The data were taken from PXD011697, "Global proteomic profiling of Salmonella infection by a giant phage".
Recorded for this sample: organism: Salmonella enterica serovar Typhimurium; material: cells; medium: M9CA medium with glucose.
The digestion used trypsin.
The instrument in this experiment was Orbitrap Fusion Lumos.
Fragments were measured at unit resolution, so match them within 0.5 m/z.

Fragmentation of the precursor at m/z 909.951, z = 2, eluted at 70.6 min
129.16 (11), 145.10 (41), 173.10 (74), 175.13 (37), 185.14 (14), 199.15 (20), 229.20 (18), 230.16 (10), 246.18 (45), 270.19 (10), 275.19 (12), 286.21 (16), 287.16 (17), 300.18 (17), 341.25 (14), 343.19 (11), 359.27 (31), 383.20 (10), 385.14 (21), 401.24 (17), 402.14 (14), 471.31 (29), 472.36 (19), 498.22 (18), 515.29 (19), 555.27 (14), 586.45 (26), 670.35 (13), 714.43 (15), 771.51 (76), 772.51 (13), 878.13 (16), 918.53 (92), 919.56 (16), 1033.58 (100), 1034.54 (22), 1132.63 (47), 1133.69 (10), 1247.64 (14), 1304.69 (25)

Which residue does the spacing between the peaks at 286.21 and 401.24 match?
Delta = 115.03; match: aspartate (D) (residue mass 115.03).

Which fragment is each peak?
145.10: a2, 173.10: b2, 175.13: y1, 229.20: y2-NH3, 246.18: y2, 286.21: b3, 341.25: y3-H2O, 359.27: y3, 383.20: b4-H2O, 401.24: b4, 472.36: y4, 498.22: b5-NH3, 515.29: b5, 555.27: b6-NH3, 586.45: y5, 670.35: b7-NH3, 714.43: y6, 771.51: y7, 772.51: y7 M+1, 918.53: y8, 919.56: y8 M+1, 1033.58: y9, 1034.54: y9 M+1, 1132.63: y10, 1133.69: y10 M+1, 1247.64: y11, 1304.69: y12

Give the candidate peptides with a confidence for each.
TALDNGDVDFGQNLIAR
Probability correct: 0.99
Alternative assignments: none found